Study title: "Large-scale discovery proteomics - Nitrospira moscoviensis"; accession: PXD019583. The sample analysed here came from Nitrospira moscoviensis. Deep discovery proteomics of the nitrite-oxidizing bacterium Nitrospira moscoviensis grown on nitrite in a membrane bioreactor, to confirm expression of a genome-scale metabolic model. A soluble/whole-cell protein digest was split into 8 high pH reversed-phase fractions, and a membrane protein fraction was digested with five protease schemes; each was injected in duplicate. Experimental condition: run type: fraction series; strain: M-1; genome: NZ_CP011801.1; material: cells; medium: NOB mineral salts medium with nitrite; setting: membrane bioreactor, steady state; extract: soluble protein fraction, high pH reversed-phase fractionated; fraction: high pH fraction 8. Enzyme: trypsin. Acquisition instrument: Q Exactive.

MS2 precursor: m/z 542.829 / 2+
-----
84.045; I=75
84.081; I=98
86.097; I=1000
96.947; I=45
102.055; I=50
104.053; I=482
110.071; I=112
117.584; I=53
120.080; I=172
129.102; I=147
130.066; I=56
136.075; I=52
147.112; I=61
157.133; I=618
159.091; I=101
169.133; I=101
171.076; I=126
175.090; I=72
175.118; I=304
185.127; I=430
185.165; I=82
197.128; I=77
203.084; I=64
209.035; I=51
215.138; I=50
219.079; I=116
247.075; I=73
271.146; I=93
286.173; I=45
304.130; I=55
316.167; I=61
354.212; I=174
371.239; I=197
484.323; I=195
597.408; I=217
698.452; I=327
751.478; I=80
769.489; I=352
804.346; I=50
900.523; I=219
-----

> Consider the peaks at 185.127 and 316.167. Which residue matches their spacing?
Taking the difference yields 131.040, in agreement with methionine (M), residue mass 131.040.

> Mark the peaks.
{"y1 +R": 175.12, "y3 +PV": 371.24, "y4 +L": 484.32, "y5 +L": 597.41, "y6 +T": 698.45, "y7 +A": 769.49, "y8 +M": 900.52, "b2 +AL": 185.13, "b3 +M": 316.17, "y3-NH3": 354.21, "y7-H2O": 751.48, "a2": 157.13, "internal PV-CO": 169.13, "internal MA-CO": 175.09, "internal PV": 197.13, "internal MA": 203.08, "internal TL": 215.14, "internal ATL": 286.17, "internal MAT": 304.13, "Imm-L/I": 86.10, "Imm-M": 104.05}

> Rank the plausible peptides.
ALMATLLPVR
Probability: 99%
Competing matches: none close

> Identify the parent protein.
Oxidoreductase, Glucose/ribitol dehydrogenase family (NITMOv2_2534, A0A0K2GED2), residues 264 to 273.

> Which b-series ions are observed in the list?
b2 and b3.

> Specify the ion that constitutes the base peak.
m/z 86.097 is identified as Imm-L/I, representing the immonium ion of leucine or isoleucine.

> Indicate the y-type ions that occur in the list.
y1, y3, y4, y5, y6, y7 and y8.